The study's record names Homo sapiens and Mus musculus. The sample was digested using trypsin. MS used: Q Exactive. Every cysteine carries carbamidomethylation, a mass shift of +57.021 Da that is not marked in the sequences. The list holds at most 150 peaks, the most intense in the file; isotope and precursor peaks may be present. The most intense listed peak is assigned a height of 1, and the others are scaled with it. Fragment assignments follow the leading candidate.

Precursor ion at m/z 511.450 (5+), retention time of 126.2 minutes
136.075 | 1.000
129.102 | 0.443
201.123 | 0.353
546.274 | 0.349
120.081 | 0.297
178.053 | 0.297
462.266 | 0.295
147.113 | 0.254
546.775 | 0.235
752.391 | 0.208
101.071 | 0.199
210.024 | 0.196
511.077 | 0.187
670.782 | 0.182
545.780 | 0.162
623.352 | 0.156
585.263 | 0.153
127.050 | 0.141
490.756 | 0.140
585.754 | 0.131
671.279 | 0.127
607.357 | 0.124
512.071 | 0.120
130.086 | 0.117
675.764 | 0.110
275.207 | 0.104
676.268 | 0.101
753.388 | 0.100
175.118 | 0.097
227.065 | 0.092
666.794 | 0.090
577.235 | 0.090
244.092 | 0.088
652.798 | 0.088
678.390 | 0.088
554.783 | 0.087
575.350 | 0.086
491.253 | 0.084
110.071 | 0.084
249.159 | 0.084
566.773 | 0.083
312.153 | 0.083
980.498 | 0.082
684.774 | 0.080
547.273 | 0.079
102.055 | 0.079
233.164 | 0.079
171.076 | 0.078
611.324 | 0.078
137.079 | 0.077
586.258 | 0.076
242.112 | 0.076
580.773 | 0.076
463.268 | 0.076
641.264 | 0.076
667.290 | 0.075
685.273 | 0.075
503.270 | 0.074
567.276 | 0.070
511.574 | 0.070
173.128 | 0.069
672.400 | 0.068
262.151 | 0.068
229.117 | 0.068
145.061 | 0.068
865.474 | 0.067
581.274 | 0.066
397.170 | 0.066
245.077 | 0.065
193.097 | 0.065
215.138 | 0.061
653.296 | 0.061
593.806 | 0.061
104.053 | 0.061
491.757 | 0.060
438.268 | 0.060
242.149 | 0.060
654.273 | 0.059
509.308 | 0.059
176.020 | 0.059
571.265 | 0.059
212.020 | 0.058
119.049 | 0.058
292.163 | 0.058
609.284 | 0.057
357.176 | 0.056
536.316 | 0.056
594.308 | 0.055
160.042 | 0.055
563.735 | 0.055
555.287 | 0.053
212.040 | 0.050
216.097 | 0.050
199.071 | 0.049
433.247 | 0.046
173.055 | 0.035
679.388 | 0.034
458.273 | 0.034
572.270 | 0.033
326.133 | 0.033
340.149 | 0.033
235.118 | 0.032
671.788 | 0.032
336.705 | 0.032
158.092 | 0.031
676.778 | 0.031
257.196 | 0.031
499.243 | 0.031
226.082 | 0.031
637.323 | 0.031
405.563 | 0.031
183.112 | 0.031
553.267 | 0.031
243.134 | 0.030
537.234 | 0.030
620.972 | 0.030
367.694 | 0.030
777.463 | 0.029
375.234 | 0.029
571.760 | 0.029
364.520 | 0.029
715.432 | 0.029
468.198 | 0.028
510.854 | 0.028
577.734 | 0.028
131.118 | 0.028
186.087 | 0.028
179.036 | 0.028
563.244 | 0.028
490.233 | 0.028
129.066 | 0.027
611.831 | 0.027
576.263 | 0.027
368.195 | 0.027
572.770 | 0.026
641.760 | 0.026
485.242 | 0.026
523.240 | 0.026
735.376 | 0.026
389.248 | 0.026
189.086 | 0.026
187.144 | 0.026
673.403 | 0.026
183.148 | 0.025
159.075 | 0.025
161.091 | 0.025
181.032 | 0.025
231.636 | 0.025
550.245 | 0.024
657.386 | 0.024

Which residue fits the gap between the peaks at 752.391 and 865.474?
Subtraction gives 113.083, which matches the residue mass of leucine or isoleucine (L/I) (113.084).

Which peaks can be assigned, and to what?
147.113 y1, 275.207 y2, 438.268 y3, 509.308 y4, 623.352 y5, 752.391 y6, 865.474 y7, 433.247 y7++, 980.498 y8, 490.756 y8++, 554.783 y9++, 611.324 y10++, 173.055 b2, 585.263 b11++, 666.794 b12++, 129.102 y1-H2O, 130.086 y1-NH3, 257.196 y2-H2O, 367.694 y6-H2O++, 545.780 y9-H2O++, 546.274 y9-NH3++, 397.170 b7-H2O++, 576.263 b11-H2O++, 145.061 a2, 242.112 a3, 357.176 internal LQD, 101.071 imm. Q, 102.055 imm. E, 104.053 imm. M, 110.071 imm. H, 136.075 imm. Y, 137.079 imm. Y M+1, 368.195 y6-H2O++ M+1, 491.253 y8++ M+1, 491.757 y8++ M+2, 546.775 y9-NH3++ M+1, 547.273 y9-NH3++ M+2, 555.287 y9++ M+1, 611.831 y10++ M+1, 667.290 b12++ M+1, 753.388 y6 M+1

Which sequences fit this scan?
GDPHEM[+15.9949]KVTSAYLQDIENAYKK
P(correct): 99%

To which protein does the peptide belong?
NADH dehydrogenase [ubiquinone] 1 alpha subcomplex subunit 10, mitochondrial (Ndufa10, Q99LC3, Mus musculus), residues 222 to 243.